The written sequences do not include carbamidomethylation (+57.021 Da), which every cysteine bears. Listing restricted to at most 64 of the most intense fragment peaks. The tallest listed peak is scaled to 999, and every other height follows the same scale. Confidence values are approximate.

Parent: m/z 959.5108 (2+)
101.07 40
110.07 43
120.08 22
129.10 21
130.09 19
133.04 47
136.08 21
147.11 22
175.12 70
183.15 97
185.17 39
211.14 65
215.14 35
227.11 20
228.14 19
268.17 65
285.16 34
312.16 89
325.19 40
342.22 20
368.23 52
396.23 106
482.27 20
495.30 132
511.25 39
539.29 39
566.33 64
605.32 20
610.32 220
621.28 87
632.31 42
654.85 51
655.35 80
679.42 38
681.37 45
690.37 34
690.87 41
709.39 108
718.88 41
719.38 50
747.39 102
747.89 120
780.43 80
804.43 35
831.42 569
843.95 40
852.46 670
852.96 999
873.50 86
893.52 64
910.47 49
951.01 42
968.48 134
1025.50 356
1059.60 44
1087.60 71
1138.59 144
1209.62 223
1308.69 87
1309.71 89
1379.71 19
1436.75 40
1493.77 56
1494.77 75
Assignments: 175.12 y1 | 621.28 y6 | 831.42 y8 | 968.48 y9 | 1025.50 y10 | 1138.59 y11 | 1209.62 y12 | 605.32 y12++ | 1308.69 y13 | 654.85 y13++ | 690.37 y14++ | 1436.75 y15 | 718.88 y15++ | 1493.77 y16 | 747.39 y16++ | 852.46 y18++ | 312.16 b3 | 482.27 b5 | 539.29 b6 | 610.32 b7 | 709.39 b8 | 780.43 b9 | 893.52 b10 | 1087.60 b12 | 681.37 y14-H2O++ | 843.95 y18-NH3++ | 1059.60 a12 | 183.15 PL-CO internal | 211.14 PL internal | 228.14 LGG internal | 268.17 PLG internal | 285.16 GGAV internal | 325.19 PLGG internal | 396.23 PLGGA internal | 495.30 PLGGAV internal | 110.07 imm. H | 133.04 imm. C(cam) | 655.35 y13++ isotope | 690.87 y14++ isotope | 719.38 y15++ isotope | 747.89 y16++ isotope | 852.96 y18++ isotope | 1494.77 y16 isotope
Ranked matches:
  VN[Deamidated]PLGGAVALGHPLGCTGAR - firm, 99%
Modifications: deamidation on N2
Molecular formula: C82H136N26O25S
Monoisotopic mass: 1916.9891 Da
Mass error: +9.4 ppm
Share of listed intensity explained: 87%
Bond coverage: 13 of 19
Order taken from the database: V1-N2, P13-L14, G15-A19

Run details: The sample originates from Homo sapiens. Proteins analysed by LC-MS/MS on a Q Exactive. Sample details: method: Q Exactive, LC-MS/MS. The proteins underwent trypsin digestion. Tandem mass spectra were obtained by HCD.